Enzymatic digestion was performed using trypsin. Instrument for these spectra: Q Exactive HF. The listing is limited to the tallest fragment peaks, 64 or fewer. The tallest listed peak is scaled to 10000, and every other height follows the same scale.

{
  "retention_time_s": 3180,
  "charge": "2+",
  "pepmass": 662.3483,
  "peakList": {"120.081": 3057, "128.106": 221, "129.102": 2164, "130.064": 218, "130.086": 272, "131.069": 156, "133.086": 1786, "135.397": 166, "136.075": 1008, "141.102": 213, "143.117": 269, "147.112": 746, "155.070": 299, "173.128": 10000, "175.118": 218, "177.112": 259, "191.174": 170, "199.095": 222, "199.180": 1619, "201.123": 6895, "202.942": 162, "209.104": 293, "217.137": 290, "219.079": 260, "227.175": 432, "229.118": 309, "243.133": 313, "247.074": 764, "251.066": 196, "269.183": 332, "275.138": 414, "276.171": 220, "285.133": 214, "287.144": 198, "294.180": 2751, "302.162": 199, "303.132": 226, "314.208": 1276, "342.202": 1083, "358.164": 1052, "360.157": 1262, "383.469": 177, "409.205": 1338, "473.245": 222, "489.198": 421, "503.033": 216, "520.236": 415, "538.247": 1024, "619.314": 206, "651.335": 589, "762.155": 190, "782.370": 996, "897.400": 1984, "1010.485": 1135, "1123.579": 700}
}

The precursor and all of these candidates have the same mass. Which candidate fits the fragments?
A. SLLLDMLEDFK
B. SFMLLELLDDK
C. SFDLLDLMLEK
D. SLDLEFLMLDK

A

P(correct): 99%
Assignments: 173.13 = a2 | 201.12 = b2 | 120.08 = Imm-F | 294.18 = y2 | 129.10 = y1-H2O | 897.40 = y7 | 199.18 = internal LL-CO | 409.21 = y3 | 314.21 = b3 | 360.16 = internal LDM | 1010.49 = y8 | 342.20 = internal LLD | 538.25 = y4 | 782.37 = y6 | 247.07 = internal DM | 147.11 = y1 | 1123.58 = y9 | 651.34 = y5 | 227.18 = internal LL | 489.20 = internal DMLE | 520.24 = y4-H2O | 243.13 = internal LE | 229.12 = internal LD | 130.09 = y1-NH3 | 219.08 = internal DM-CO | 473.25 = internal LLDM | 276.17 = y2-H2O